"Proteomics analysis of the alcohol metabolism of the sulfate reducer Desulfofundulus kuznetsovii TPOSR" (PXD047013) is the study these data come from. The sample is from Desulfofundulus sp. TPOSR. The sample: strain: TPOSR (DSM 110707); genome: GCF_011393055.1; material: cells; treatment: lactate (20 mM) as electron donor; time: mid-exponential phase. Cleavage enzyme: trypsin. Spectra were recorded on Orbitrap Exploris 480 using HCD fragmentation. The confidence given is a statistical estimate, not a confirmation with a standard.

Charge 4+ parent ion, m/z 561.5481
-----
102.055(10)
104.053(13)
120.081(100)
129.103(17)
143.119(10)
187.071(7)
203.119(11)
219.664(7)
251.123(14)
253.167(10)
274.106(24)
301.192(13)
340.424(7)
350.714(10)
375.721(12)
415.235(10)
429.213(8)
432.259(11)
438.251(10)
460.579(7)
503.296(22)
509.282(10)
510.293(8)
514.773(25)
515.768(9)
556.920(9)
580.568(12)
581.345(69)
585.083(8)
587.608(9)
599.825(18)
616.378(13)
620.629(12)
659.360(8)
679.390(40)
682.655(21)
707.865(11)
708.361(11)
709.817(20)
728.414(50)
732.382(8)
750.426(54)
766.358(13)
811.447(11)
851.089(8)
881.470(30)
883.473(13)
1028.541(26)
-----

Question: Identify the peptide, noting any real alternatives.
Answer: LRPVDFTSEGIFMAGLAHGPK, almost certain

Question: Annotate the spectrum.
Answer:
- Imm-E, 102.06
- Imm-M, 104.05
- Imm-F, 120.08
- y1-H2O, 129.10
- internal EG, 187.07
- b2-NH3, 253.17
- internal SEG, 274.11
- y3, 301.19
- y8++, 375.72
- b7++, 415.24
- y4, 438.25
- y5, 509.28
- y10++, 514.77
- b5, 581.35
- y12++, 599.83
- y7, 679.39
- y14++, 707.87
- y14++ isotope, 708.36
- b6, 728.41
- y8, 750.43
- b7-H2O, 811.45
- y9, 881.47
- y10, 1028.54

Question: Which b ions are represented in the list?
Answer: b5, b6 and b7.

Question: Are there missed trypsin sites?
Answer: None present.

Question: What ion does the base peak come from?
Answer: m/z 120.081 represents Imm-F, namely the immonium ion of phenylalanine.